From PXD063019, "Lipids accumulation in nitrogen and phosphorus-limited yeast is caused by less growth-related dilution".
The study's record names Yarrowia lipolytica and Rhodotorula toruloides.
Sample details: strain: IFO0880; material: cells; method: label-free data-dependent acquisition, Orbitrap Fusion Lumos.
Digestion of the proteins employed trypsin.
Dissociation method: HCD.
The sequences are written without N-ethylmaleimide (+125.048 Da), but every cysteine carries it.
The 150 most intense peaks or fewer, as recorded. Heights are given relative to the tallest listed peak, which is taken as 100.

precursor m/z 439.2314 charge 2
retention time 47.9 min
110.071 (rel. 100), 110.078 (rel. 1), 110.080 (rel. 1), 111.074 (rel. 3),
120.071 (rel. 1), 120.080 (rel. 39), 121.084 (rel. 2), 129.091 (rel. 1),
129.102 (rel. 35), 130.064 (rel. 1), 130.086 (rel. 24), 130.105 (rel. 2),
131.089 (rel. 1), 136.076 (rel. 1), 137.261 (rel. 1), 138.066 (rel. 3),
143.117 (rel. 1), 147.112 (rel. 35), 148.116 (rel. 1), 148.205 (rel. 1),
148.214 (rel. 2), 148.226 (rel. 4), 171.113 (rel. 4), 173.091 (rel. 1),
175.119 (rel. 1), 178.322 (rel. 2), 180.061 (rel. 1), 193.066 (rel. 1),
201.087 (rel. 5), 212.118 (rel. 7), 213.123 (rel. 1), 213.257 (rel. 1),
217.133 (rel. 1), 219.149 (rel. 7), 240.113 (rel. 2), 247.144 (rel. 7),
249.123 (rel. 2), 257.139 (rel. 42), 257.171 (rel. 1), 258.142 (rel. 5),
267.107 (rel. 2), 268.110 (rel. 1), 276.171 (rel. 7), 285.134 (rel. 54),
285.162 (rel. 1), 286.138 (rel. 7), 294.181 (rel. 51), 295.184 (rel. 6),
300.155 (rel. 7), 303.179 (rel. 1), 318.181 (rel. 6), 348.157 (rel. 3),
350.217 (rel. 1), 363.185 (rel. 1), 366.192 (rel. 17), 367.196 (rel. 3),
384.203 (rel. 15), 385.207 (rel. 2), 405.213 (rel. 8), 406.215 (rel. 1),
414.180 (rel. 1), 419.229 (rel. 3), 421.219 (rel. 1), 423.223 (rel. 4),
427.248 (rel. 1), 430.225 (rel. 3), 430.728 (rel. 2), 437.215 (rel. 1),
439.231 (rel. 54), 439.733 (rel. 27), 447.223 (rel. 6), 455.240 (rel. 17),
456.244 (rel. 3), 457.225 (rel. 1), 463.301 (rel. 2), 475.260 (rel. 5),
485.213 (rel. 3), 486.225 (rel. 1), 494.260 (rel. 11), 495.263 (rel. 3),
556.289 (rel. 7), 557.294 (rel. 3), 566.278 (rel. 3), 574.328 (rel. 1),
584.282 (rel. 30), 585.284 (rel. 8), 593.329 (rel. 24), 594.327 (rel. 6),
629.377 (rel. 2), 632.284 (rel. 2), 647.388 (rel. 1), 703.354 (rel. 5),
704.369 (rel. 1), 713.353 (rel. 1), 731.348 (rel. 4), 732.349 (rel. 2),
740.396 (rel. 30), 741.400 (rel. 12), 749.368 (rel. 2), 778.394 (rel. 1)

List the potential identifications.
1. HFVAEFK	0.99

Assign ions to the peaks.
immonium H = 110.071 | immonium H isotope = 111.074 | immonium F = 120.080 | immonium F isotope = 121.084 | y1-H2O+ = 129.102 | y1-NH3+ = 130.086 | y1-H2O+ isotope = 130.105 | y1-NH3+ isotope = 131.089 | int(VA-CO) = 143.117 | y1+ = 147.112 | y1+ isotope = 148.116 | int(VA) = 171.113 | int(AE-CO) = 173.091 | int(AE) = 201.087 | int(FV-CO) = 219.149 | int(FV) = 247.144 | a2+ = 257.139 | a2+ isotope = 258.142 | y2-H2O+ = 276.171 | b2+ = 285.134 | b2+ isotope = 286.138 | y2+ = 294.181 | y2+ isotope = 295.184 | int(VAE) = 300.155 | int(FVA) = 318.181 | int(AEF) = 348.157 | b3-H2O+ = 366.192 | b3-H2O+ isotope = 367.196 | b3+ = 384.203 | b3+ isotope = 385.207 | y3-H2O+ = 405.213 | y3-H2O+ isotope = 406.215 | y3+ = 423.223 | a4+ = 427.248 | precursor-H2O++ = 430.225 | precursor-H2O++ isotope = 430.728 | precursor++ = 439.231 | precursor++ isotope = 439.733 | int(FVAE) = 447.223 | b4+ = 455.240 | b4+ isotope = 456.244 | y4+ = 494.260 | y4+ isotope = 495.263 | a5+ = 556.289 | a5+ isotope = 557.294 | b5+ = 584.282 | b5+ isotope = 585.284 | y5+ = 593.329 | y5+ isotope = 594.327 | a6+ = 703.354 | b6+ = 731.348 | b6+ isotope = 732.349 | y6+ = 740.396 | y6+ isotope = 741.400

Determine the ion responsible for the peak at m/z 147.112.
The signal at m/z 147.112 corresponds to y1+, namely the last residue (K), charge 1+.

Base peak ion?
It is immonium H at m/z 110.071: the immonium ion of histidine.

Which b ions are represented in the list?
b2, b3, b4, b5 and b6.

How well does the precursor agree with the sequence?
Calculated m/z 439.2320 implies an error of -1.3 ppm.